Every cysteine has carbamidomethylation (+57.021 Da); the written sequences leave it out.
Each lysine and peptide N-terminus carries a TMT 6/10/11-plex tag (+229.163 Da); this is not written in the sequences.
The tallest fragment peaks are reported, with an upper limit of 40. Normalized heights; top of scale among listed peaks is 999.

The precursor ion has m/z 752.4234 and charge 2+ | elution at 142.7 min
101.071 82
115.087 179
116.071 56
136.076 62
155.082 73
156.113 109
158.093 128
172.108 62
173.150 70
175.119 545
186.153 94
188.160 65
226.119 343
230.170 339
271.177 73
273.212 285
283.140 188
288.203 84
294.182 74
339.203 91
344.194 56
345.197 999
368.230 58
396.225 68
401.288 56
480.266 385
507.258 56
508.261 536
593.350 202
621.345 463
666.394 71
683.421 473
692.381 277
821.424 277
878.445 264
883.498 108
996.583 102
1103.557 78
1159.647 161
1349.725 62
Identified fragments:
175.119	y1 +R
288.203	y2 +L
401.288	y3 +I
683.421	y6 +GPQ
883.498	y8 +AE
996.583	y9 +I
1159.647	y10 +Y
345.197	b1 +D
508.261	b2 +Y
621.345	b3 +I
692.381	b4 +A
821.424	b5 +E
878.445	b6 +G
1103.557	b8 +PQ
158.093	y1-NH3
271.177	y2-NH3
666.394	y6-NH3
480.266	a2
593.350	a3
155.082	GP internal
226.119	PQ internal
283.140	GPQ internal
339.203	PQI internal
396.225	GPQI internal
101.071	immonium Q
136.076	immonium Y
230.170	cleaved tag
Leading candidate: DYIAEGPQILR
Match probability: 0.99
Next best: nothing close
Theoretical neutral mass: 1502.8296 Da
Precursor mass error: +1.8 ppm
Backbone bonds with an ion: 9 of 10
From protein: Ribulose bisphosphate carboxylase large chain (rbcL, Q4G3F4)
Location: 439-449
Organism: Emiliania huxleyi
Order not shown by the fragments: P7-Q8

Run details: Organism: Emiliania huxleyi. Enzyme used for proteolysis: trypsin. Acquired on Q Exactive HF with HCD.